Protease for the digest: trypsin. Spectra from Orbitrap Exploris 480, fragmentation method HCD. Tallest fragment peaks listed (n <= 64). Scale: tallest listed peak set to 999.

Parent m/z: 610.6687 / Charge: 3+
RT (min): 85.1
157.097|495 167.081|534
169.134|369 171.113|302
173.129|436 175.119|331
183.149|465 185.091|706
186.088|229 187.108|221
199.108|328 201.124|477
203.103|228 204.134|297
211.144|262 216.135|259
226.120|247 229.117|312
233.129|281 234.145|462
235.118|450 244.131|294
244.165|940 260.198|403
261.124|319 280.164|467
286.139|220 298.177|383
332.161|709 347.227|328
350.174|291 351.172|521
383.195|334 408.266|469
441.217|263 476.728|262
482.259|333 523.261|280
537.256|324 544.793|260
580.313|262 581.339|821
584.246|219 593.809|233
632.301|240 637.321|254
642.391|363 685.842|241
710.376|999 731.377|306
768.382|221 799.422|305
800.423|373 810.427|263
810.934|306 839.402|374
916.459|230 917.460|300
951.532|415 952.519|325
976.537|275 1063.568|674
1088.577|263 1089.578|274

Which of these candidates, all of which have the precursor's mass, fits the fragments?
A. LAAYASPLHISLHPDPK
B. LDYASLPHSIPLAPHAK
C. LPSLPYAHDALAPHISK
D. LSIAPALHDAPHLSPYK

Final answer: C, LPSLPYAHDALAPHISK.

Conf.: 0.99
Fragment assignments:
- 183.15: a2
- 211.14: b2
- 216.14: y2-18
- 234.15: y2
- 280.16: b3-18
- 298.18: b3
- 332.16: int(PYA)
- 347.23: y3
- 544.79: y10(2+)
- 580.31: y11(2+)
- 581.34: y5
- 584.25: int(PYAHD)
- 710.38: y13(2+)
- 810.43: y15(2+)
- 810.93: y15(2+)+i
- 951.53: y9
- 1088.58: y10
- 1089.58: y10+i